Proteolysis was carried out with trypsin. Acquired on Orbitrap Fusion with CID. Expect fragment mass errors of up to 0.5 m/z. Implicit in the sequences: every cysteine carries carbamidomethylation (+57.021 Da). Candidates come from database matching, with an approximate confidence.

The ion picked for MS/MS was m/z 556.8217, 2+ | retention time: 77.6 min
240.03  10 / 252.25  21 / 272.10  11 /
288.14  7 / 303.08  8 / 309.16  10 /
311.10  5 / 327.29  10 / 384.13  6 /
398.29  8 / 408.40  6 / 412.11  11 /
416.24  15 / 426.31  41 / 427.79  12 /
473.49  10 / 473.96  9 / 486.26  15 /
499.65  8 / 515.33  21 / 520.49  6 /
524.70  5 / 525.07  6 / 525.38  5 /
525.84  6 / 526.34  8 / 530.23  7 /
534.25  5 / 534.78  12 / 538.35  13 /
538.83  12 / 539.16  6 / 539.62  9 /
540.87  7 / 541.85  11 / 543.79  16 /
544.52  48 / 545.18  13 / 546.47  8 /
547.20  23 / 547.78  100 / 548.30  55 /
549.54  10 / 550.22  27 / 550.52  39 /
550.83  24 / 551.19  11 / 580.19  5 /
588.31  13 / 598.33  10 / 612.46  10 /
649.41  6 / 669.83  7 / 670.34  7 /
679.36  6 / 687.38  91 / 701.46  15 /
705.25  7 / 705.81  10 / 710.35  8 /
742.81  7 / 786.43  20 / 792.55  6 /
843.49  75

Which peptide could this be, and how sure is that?
(fo)-IKGVGDVIAGR
Confidence: highly likely, 85%
Not ruled out: another sequence or form (less likely, 15%)

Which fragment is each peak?
| m/z | ion |
|---|---|
| 252.25 | b2-H2O+ |
| 303.08 | y3+ |
| 309.16 | b3-H2O+ |
| 327.29 | b3+ |
| 398.29 | a4+ or y4-H2O+ |
| 408.40 | b4-H2O+ |
| 416.24 | y4+ |
| 426.31 | b4+ |
| 486.26 | y10++ |
| 515.33 | y5+ |
| 547.78 | precursor-H2O++ |
| 598.33 | b6+ |
| 670.34 | y7-NH3+ |
| 679.36 | b7-H2O+ |
| 687.38 | y7+ |
| 786.43 | y8+ |
| 792.55 | b8-H2O+ |
| 843.49 | y9+ |

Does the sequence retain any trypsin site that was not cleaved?
Yes, 1; the enzyme did not cut after K2.